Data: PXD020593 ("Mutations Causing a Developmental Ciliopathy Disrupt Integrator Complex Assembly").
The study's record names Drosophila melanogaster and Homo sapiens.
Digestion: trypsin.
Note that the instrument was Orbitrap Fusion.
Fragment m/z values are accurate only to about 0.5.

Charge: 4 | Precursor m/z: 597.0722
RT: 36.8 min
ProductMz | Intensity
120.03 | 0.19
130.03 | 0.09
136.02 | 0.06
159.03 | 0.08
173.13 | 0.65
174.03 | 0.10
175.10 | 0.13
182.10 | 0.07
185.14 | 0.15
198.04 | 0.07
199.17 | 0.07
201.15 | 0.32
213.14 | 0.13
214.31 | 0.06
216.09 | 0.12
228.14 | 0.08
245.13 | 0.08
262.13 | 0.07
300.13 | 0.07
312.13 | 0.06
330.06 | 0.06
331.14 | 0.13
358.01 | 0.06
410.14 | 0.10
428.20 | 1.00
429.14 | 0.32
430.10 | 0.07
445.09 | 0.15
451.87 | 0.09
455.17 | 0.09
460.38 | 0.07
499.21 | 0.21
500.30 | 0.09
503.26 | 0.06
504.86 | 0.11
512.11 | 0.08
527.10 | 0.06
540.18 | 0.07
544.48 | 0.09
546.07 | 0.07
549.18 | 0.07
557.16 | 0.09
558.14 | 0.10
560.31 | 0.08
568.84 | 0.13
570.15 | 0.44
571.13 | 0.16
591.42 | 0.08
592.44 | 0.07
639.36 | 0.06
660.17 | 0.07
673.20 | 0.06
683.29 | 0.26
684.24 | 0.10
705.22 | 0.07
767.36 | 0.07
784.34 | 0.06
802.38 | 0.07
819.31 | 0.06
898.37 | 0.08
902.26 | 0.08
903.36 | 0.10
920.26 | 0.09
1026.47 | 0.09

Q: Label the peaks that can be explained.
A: y3 (331.14); y4 (428.20); y5 (499.21); y6 (570.15); y7 (683.29); y8 (784.34); y9 (898.37); y10 (1026.47); b2 (201.15); b3 (330.06); b4 (445.09); b5 (558.14); b6 (705.22); b7 (819.31); b8 (920.26); y1-NH3 (130.03); y2-H2O (216.09); y8-NH3 (767.36); y11-H2O^2+ (568.84); b3-H2O (312.13); b5-H2O (540.18); b8-H2O (902.26); b8-NH3 (903.36); a2 (173.13); y4-H2O or b7^2+ (410.14); immonium F (120.03); y4 isotope (429.14); y5 isotope (500.30); y6 isotope (571.13); y7 isotope (684.24)

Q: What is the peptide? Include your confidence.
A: SLEDIFNTVLVQQNTLAAPPSK (confidence 99%)

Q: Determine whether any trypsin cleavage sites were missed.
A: No missed sites.

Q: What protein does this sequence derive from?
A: Protein asunder (Asun, Q9VEX5, Drosophila melanogaster), residues 185 to 206.

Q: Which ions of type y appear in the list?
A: y3, y4, y5, y6, y7, y8, y9 and y10.